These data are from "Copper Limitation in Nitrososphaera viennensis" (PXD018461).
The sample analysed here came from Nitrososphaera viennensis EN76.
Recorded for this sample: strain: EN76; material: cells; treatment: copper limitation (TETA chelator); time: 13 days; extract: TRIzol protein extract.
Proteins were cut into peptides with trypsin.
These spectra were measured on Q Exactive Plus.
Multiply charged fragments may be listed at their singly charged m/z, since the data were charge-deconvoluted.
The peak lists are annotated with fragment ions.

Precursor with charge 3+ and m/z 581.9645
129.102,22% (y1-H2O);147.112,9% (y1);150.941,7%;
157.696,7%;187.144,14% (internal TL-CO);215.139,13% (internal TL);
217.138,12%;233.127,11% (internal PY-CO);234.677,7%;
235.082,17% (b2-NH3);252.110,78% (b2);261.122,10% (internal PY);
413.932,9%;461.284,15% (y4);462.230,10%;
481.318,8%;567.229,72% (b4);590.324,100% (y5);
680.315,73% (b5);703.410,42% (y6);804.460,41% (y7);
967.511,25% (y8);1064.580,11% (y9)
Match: NHWEIPYTLESARK
Posterior probability: 0.99
Chemical formula: C79H118N22O23
Monoisotopic mass: 1742.8740 Da
Explained intensity: 90%
Bond coverage: 9 of 13
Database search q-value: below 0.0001
Protein's organism: Nitrososphaera viennensis
Measured neutral mass: 1742.872 Da
Residues the ladder does not order: N1-H2, W3-E4, S11-R13